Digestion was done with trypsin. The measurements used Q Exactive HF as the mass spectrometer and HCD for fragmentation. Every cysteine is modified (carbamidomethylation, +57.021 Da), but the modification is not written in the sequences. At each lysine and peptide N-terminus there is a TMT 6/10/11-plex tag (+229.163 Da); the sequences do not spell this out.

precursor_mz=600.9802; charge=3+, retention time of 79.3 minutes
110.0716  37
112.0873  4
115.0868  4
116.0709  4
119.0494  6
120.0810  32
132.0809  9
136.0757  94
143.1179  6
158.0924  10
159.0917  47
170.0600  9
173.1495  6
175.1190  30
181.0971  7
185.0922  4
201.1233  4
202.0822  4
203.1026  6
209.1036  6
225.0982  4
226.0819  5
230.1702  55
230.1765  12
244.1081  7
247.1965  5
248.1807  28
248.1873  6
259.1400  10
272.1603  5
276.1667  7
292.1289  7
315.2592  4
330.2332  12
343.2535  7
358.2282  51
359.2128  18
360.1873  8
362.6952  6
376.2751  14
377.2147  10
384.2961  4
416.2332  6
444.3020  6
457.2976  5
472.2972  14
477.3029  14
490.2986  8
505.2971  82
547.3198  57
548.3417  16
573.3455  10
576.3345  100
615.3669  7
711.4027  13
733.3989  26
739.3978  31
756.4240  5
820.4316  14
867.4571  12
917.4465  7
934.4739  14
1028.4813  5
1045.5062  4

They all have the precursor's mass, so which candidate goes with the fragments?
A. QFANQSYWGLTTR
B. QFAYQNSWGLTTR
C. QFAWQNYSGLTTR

B, that is, QFAYQNSWGLTTR.

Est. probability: 99%
Matched peaks:
- y1, 175.12
- y2, 276.17
- y3, 377.21
- y4, 490.30
- y5, 547.32
- y6, 733.40
- y7, 820.43
- y8, 934.47
- b1, 358.23
- b2, 505.30
- b3, 576.33
- b4, 739.40
- b5, 867.46
- y1-NH3, 158.09
- y2-NH3, 259.14
- y3-NH3, 360.19
- y8-NH3, 917.45
- y9-NH3, 1045.51
- a1, 330.23
- a2, 477.30
- a3, 548.34
- a4, 711.40
- TT-H2O internal, 185.09
- NS internal, 202.08
- TT internal, 203.10
- WG internal, 244.11
- GLT internal, 272.16
- YQ internal, 292.13
- immonium R-NH3, 112.09
- immonium F, 120.08
- immonium Y, 136.08
- immonium W, 159.09
- tag ion, 230.17